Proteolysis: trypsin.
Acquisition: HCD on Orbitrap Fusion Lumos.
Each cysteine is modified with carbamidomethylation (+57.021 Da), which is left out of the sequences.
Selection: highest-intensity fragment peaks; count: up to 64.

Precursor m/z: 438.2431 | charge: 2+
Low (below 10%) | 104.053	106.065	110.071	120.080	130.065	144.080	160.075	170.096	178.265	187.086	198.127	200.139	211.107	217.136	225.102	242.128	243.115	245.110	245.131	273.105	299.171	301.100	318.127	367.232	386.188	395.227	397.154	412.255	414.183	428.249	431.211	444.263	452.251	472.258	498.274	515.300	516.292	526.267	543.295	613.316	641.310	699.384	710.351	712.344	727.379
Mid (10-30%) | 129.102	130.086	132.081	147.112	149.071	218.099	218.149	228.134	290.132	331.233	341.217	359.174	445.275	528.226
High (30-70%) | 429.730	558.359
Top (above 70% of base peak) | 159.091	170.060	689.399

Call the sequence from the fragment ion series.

A precursor at m/z 438.2431 with charge 2+ means a neutral mass of 874.472 Da.

y-ion series, C-terminus onward, starting at 19.018 (water plus a proton):
y1 147.112: +128.094 = K
y2 218.149: +71.037 = A
y3 331.233: +113.084 = L/I
y4 445.275: +114.042 = N
y5 558.359: +113.084 = L/I
y6 689.399: +131.040 = M
From the last y ion to the intact peptide (MH+): 186.08 = W

b series | from N-terminus | start H+ (1.007):
b2 318.127: +317.120 = a gap that may be M + W (this step gives no order)
b3 431.211: +113.084 = L/I

It matches WMLNLAK, which is 874.473 Da by calculation. Telling L from I takes more than these masses.

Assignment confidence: very strong, 99%
Explained peaks:
159.091 → imm. W
689.399 → y6
558.359 → y5
429.730 → parent-NH3++
359.174 → int(MLN)
218.149 → y2
228.134 → int(LN)
445.275 → y4
290.132 → a2
147.112 → y1
331.233 → y3
341.217 → int(LNL)
129.102 → y1-H2O
528.226 → b4-NH3
130.086 → y1-NH3
200.139 → y2-H2O
641.310 → b5-NH3
472.258 → int(MLNL)
299.171 → int(NLA)
412.255 → int(LNLA)
318.127 → b2
428.249 → y4-NH3
217.136 → int(ML-CO)
245.131 → int(ML)
431.211 → b3
104.053 → imm. M
712.344 → b6-NH3